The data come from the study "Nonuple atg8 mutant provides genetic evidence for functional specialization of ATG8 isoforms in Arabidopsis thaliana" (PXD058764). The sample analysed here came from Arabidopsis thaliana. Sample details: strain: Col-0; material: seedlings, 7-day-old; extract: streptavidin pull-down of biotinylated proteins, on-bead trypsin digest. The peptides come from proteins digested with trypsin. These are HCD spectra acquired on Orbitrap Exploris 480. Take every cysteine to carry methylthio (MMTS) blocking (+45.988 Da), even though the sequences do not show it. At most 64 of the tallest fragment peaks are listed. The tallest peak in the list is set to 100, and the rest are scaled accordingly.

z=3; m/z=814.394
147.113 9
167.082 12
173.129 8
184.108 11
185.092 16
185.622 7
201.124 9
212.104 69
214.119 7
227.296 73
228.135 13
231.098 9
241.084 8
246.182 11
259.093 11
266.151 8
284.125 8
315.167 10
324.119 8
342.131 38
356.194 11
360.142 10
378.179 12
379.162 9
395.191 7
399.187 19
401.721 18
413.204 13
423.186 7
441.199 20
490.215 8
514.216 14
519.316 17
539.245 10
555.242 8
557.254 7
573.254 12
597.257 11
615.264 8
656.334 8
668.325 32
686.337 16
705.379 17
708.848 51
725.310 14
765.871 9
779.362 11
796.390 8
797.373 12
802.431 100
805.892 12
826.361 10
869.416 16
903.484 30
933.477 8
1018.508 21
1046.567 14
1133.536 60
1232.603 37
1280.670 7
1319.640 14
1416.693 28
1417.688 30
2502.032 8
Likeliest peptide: EETVNLQPNPSVDDTPGESSVVK [99%]
Mods: none
Elemental formula: C102H165N27O42
Backbone bonds with an ion: 17 of 22
Order not shown by the fragments: V4-N5, Q7-P8, G17-E18
Annotation:
m/z 802.431: y8
m/z 212.104: int. PN
m/z 1133.536: y11
m/z 708.848: y14++
m/z 342.131: b3-H2O
m/z 1232.603: y12
m/z 668.325: b6-H2O
m/z 903.484: y9
m/z 1417.688: y14 M+1
m/z 1416.693: y14
m/z 1018.508: y10
m/z 441.199: b4-H2O
m/z 399.187: int. PSVD
m/z 401.721: y8++
m/z 519.316: y5
m/z 705.379: y7
m/z 686.337: b6
m/z 185.092: int. PS
m/z 869.416: y17-H2O++
m/z 1319.640: y13
m/z 514.216: int. PSVDD
m/z 228.135: int. NL
m/z 805.892: y16-NH3++
m/z 797.373: b7-NH3
m/z 167.082: int. PS-H2O
m/z 573.254: b5
m/z 259.093: b2
m/z 356.194: int. NLQ
m/z 184.108: int. PN-CO
m/z 246.182: y2
m/z 315.167: int. TVN
m/z 360.142: b3
m/z 765.871: y15++
m/z 201.124: int. TV
m/z 231.098: a2
m/z 147.113: y1
m/z 555.242: b5-H2O
m/z 241.084: b2-H2O
m/z 615.264: int. PSVDDT
m/z 284.125: int. PGE
m/z 173.129: y3++
m/z 796.390: b7-H2O
m/z 557.254: int. PGESSV
m/z 214.119: int. VN